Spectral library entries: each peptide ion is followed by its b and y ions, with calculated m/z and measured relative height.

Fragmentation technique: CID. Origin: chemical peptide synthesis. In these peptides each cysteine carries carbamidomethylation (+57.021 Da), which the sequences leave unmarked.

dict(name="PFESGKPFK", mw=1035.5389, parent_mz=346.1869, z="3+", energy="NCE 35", mzs=[147.113, 196.121, 245.128, 260.168, 288.679, 294.181, 323.663, 332.195, 372.190, 374.171, 391.234, 396.716, 445.724, 461.203, 470.250, 518.225, 519.329, 576.350, 646.320, 663.382, 743.372, 792.425], intensities=[9, 16, 23, 1, 2, 5, 12, 29, 3, 18, 66, 14, 27, 18, 100, 11, 4, 2, 7, 12, 1, 1], ion=["y1", "y3 2+", "b2", "y4 2+", "y5 2+", "y2", "b6 2+", "y6 2+", "b7 2+", "b3", "y3", "y7 2+", "b8 2+", "b4", "y8 2+", "b5", "y4", "y5", "b6", "y6", "b7", "y7"])

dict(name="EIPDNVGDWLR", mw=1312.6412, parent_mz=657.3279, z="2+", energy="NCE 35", mzs=[243.134, 288.203, 323.669, 340.187, 373.203, 455.214, 474.282, 487.738, 536.265, 569.257, 589.309, 592.807, 646.331, 668.325, 725.346, 745.399, 840.373, 859.442, 974.469, 1026.453, 1071.522, 1139.537, 1184.606], intensities=[4, 3, 1, 1, 1, 1, 8, 1, 100, 1, 4, 1, 31, 3, 1, 6, 1, 5, 2, 1, 33, 1, 1], ion=["b2", "y2", "y5 2+", "b3", "y6 2+", "b4", "y3", "y8 2+", "y9 2+", "b5", "y4", "y10 2+", "y5", "b6", "b7", "y6", "b8", "y7", "y8", "b9", "y9", "b10", "y10"])

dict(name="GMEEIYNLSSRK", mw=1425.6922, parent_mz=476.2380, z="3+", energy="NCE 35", mzs=[147.113, 152.111, 189.069, 195.627, 239.143, 295.685, 303.214, 318.112, 352.706, 390.246, 434.238, 447.154, 477.278, 490.780, 560.238, 590.362, 685.343, 704.405, 723.302, 837.345, 867.468, 950.429, 1037.461, 1109.595], intensities=[3, 1, 88, 1, 6, 3, 1, 21, 14, 5, 100, 14, 1, 96, 15, 2, 3, 2, 3, 2, 1, 1, 1, 1], ion=["y1", "y2 2+", "b2", "y3 2+", "y4 2+", "y5 2+", "y2", "b3", "y6 2+", "y3", "y7 2+", "b4", "y4", "y8 2+", "b5", "y5", "y11 2+", "y6", "b6", "b7", "y7", "b8", "b9", "y9"])

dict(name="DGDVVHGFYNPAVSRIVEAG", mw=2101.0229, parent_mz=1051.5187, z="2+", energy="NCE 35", mzs=[375.187, 387.151, 486.219, 488.271, 601.267, 623.278, 636.786, 638.338, 644.373, 680.300, 686.320, 731.405, 740.383, 807.887, 808.913, 827.368, 830.473, 858.447, 864.429, 901.510, 907.981, 913.963, 965.495, 978.484, 990.432, 994.005, 998.563, 1014.003, 1104.474, 1112.606, 1201.527, 1272.564, 1275.669, 1371.633, 1422.738, 1458.665, 1479.759, 1614.766, 1616.818, 1715.886, 1727.850, 1826.918, 1929.982, 1987.003], intensities=[1, 4, 3, 1, 1, 30, 1, 1, 4, 11, 1, 30, 1, 14, 97, 22, 9, 20, 23, 7, 35, 51, 10, 69, 22, 95, 60, 62, 32, 39, 2, 8, 42, 19, 24, 2, 100, 1, 32, 4, 1, 1, 1, 1], ion=["y4", "b4", "b5", "y5", "b11 2+", "b6", "b12 2+", "y12 2+", "y6", "b7", "b13 2+", "y7", "y14 2+", "b15 2+", "y15 2+", "b8", "y8", "y16 2+", "b16 2+", "y9", "y17 2+", "b17 2+", "y18 2+", "b18 2+", "b9", "y19 2+", "y10", "b19 2+", "b10", "y11", "b11", "b12", "y12", "b13", "y13", "b14", "y14", "b15", "y15", "y16", "b16", "b17", "y18", "y19"])

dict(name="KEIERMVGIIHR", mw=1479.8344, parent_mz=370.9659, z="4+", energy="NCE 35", mzs=[142.425, 156.593, 175.119, 180.120, 186.118, 199.127, 213.135, 219.462, 232.150, 258.145, 263.143, 269.677, 275.830, 296.165, 298.187, 312.178, 315.173, 327.864, 328.690, 347.722, 352.867, 370.878, 390.562, 394.210, 408.573, 413.242, 425.262, 436.248, 443.744, 451.587, 472.255, 491.292, 500.271, 528.797, 538.346, 555.814, 585.339, 595.367, 612.356, 656.373, 694.436, 787.413, 825.476, 1056.587], intensities=[1, 13, 27, 1, 1, 1, 31, 1, 1, 7, 1, 4, 1, 1, 11, 100, 3, 14, 2, 12, 26, 1, 2, 3, 42, 5, 47, 13, 3, 15, 26, 18, 10, 37, 3, 9, 7, 16, 2, 1, 2, 1, 1, 1], ion=["y3 3+", "y2 2+", "y1", "y4 3+", "b3 2+", "y5 3+", "y3 2+", "b5 3+", "y6 3+", "b2", "b6 3+", "y4 2+", "y7 3+", "b7 3+", "y5 2+", "y2", "b8 3+", "y8 3+", "b5 2+", "y6 2+", "b9 3+", "y9 3+", "b10 3+", "b6 2+", "y10 3+", "y7 2+", "y3", "b11 3+", "b7 2+", "y11 3+", "b8 2+", "y8 2+", "b4", "b9 2+", "y4", "y9 2+", "b10 2+", "y5", "y10 2+", "b5", "y6", "b6", "y7", "b9"])

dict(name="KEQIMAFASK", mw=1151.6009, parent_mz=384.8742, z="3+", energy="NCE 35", mzs=[147.113, 153.095, 193.605, 226.629, 234.145, 250.147, 258.145, 262.147, 305.182, 315.668, 327.668, 351.186, 386.203, 424.720, 448.239, 452.250, 460.239, 499.287, 503.755, 523.287, 630.328, 654.328, 701.365, 767.412, 848.433, 919.471], intensities=[3, 1, 1, 15, 4, 3, 2, 18, 15, 50, 18, 37, 1, 7, 2, 34, 9, 74, 3, 100, 15, 12, 9, 1, 1, 1], ion=["y1", "y3 2+", "b3 2+", "y4 2+", "y2", "b4 2+", "b2", "y5 2+", "y3", "b5 2+", "y6 2+", "b6 2+", "b3", "b7 2+", "y8 2+", "y4", "b8 2+", "b4", "b9 2+", "y5", "b5", "y6", "b6", "y7", "b7", "b8"])

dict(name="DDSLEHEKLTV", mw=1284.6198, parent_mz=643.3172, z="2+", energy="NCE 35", mzs=[219.134, 231.061, 295.181, 318.093, 332.218, 349.143, 363.711, 428.232, 431.177, 460.313, 477.712, 484.774, 528.290, 534.254, 560.220, 584.778, 585.804, 589.356, 697.279, 726.414, 826.321, 855.457, 954.416, 968.541, 1055.573, 1067.500, 1168.548, 1170.600], intensities=[12, 5, 1, 7, 3, 1, 2, 2, 3, 12, 3, 4, 66, 22, 6, 100, 37, 11, 11, 25, 15, 14, 27, 3, 4, 28, 2, 1], ion=["y2", "b2", "y5 2+", "b3", "y3", "b6 2+", "y6 2+", "y7 2+", "b4", "y4", "b8 2+", "y8 2+", "y9 2+", "b9 2+", "b5", "b10 2+", "y10 2+", "y5", "b6", "y6", "b7", "y7", "b8", "y8", "y9", "b9", "b10", "y10"])

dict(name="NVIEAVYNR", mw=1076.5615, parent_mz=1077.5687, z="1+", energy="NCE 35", mzs=[327.203, 452.225, 456.245, 527.282, 551.294, 622.331, 626.351, 751.373, 789.414, 864.457, 903.457, 963.526], intensities=[3, 7, 5, 19, 4, 100, 15, 5, 4, 5, 1, 6], ion=["b3", "y3", "b4", "b5", "y4", "y5", "b6", "y6", "b7", "y7", "b8", "y8"])